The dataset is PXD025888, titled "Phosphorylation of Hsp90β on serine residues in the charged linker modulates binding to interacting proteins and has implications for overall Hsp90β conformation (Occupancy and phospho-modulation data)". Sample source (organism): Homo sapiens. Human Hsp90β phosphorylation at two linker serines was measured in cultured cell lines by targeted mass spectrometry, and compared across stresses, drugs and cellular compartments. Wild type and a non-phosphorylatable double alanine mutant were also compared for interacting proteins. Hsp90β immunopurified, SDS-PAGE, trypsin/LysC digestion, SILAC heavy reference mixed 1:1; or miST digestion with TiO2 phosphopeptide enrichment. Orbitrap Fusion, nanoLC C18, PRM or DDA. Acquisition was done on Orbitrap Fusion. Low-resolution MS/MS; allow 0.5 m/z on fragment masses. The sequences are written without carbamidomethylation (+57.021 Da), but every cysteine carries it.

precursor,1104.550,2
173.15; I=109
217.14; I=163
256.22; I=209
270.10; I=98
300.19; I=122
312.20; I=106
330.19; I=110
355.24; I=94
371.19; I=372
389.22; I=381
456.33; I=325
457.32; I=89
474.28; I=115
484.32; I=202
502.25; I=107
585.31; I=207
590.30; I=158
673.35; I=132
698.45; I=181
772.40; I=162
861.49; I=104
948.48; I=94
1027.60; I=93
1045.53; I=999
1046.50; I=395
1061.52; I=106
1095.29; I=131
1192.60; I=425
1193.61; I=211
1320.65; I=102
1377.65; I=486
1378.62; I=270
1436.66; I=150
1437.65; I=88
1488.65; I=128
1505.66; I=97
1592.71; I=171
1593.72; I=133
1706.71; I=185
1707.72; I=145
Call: ATDTINSQGQFPSYLETVTK[Label:13C(6)15N(2)], probability 99%
Modifications: a heavy SILAC label on K20 | Theoretical neutral mass: 2207.0837 Da | Taxon: Homo sapiens | Residues whose order the peaks leave open: A1-T2, D3-T4, T19-K20
Peak labels: y2 at 256.22, y3 at 355.24, y4 at 456.33, y5 at 585.31, y6 at 698.45, y7 at 861.49, y8 at 948.48, y9 at 1045.53, y10 at 1192.60, y11 at 1320.65, y12 at 1377.65, y13 at 1505.66, y14 at 1592.71, y15 at 1706.71, b2 at 173.15, b4 at 389.22, b5 at 502.25, y9-H2O at 1027.60, y13-NH3 at 1488.65, b3-H2O at 270.10, b4-H2O at 371.19, b5-H2O at 484.32, a5 at 474.28, prec-H2O++ at 1095.29, y4 isotope at 457.32, y9 isotope at 1046.50, y10 isotope at 1193.61, y12 isotope at 1378.62, y14 isotope at 1593.72, y15 isotope at 1707.72